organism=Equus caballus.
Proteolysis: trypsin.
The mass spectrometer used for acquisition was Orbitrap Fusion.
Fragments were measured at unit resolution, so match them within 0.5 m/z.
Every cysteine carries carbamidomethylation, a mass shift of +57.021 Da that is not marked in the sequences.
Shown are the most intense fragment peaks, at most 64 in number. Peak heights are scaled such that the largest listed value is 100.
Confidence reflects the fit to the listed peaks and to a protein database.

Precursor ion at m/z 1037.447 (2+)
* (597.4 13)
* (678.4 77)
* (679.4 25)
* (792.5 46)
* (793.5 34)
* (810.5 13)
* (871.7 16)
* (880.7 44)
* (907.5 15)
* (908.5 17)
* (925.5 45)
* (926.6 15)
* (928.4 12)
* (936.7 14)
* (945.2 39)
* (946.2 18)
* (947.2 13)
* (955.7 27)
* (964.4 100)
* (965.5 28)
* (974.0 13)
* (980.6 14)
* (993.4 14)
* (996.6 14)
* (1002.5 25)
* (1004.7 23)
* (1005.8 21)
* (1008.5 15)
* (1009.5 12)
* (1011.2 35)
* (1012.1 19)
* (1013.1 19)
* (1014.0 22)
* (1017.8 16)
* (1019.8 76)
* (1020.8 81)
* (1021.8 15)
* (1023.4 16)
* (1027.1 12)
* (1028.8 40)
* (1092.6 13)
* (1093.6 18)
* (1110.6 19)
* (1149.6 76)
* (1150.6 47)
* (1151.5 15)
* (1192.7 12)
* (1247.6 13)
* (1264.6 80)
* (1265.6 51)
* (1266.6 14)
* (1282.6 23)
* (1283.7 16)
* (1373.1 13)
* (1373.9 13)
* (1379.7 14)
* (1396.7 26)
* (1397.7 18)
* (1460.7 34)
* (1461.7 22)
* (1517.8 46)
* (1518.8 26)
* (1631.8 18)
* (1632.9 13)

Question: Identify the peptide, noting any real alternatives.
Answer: NAEQNGPVDGQGDNPGPHAAE
Confidence: almost certain

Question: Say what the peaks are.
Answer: y10 (964.4), y13 (1264.6), y7 (678.4), y12 (1149.6), y13 iso1 (1265.6), y12 iso1 (1150.6), y8 (792.5), y16 (1517.8), b9 (925.5), y18++ (880.7), parent-H2O++ (1028.8), y19++ (945.2), y15 (1460.7), b14 (1396.7), y16 iso1 (1518.8), y7 iso1 (679.4), b13 (1282.6), y15 iso1 (1461.7), b11 (1110.6), y17 (1631.8), b11-NH3 (1093.6), b14 iso1 (1397.7), b9-NH3 (908.5), b13 iso1 (1283.7), b9 iso1 (926.6), y9 or b9-H2O (907.5), b14-NH3 (1379.7), y20++ (980.6), y17 iso1 (1632.9), b6-NH3 (597.4), y13-NH3 (1247.6), b8 (810.5), y11 (1092.6)

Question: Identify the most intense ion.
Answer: That's y10 at m/z 964.4, in other words the last 10 residues (GDNPGPHAAE), charge 1+.

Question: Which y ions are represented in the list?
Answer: y7, y8, y10, y11, y12, y13, y15, y16, y17, y18, y19 and y20.

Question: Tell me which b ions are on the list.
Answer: b8, b9, b11, b13 and b14.